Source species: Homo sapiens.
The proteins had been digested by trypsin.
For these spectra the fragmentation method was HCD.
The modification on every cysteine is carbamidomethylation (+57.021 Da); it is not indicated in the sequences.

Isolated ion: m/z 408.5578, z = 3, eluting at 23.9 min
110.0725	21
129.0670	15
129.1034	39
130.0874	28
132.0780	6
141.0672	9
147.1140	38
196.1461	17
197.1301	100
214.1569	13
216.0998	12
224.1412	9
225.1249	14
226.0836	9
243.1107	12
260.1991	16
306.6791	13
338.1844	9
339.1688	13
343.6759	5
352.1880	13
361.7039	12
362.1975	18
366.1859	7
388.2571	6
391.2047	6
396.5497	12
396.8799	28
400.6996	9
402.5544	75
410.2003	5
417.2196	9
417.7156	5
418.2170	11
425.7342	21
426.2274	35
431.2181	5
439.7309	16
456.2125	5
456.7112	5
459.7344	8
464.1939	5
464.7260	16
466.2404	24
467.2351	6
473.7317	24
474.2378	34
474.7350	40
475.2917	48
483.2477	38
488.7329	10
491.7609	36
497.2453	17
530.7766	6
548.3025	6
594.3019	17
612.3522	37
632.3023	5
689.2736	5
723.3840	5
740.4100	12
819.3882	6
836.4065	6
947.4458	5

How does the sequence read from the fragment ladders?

The precursor, m/z 408.5578 with charge state 3+, has neutral mass 1222.652 Da.

In the y series, reading runs from the C-terminus and begins at water plus a proton (19.018):
y1 147.1140: +128.0962 = K
y2 260.1991: +113.0851 = L/I
y3 388.2571: +128.0580 = Q
y4 475.2917: +87.0346 = S
y5 612.3522: +137.0605 = H
y6 740.4100: +128.0578 = Q
Difference between MH+ and the last y ion: 483.25 = an open gap

Sequence with mass gaps: <483.25>QHSQLK. I and L are not distinguished.

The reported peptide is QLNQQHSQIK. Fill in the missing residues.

483.25 = QLNQ (calculated 483.244)
Its calculated mass is 1222.642 Da, and the precursor gives 1222.652.

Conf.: confident, 99%
Matched peaks: 147.1140 (y1), 260.1991 (y2), 388.2571 (y3), 475.2917 (y4), 612.3522 (y5), 306.6791 (y5++), 740.4100 (y6), 491.7609 (y8++), 548.3025 (y9++), 836.4065 (b7), 129.1034 (y1-H2O), 130.0874 (y1-NH3), 723.3840 (y6-NH3), 361.7039 (y6-H2O++), 362.1975 (y6-NH3++), 425.7342 (y7-H2O++), 426.2274 (y7-NH3++), 483.2477 (y8-NH3++), 224.1412 (b2-H2O), 225.1249 (b2-NH3), 338.1844 (b3-H2O), 339.1688 (b3-NH3), 466.2404 (b4-H2O), 594.3019 (b5-H2O), 366.1859 (b6-H2O++), 819.3882 (b7-NH3), 947.4458 (b8-NH3), 473.7317 (b8-H2O++), 214.1569 (a2), 402.5544 (p-H2O+++), 216.0998 (internal SQ), 243.1107 (internal NQ), 110.0725 (Imm-H)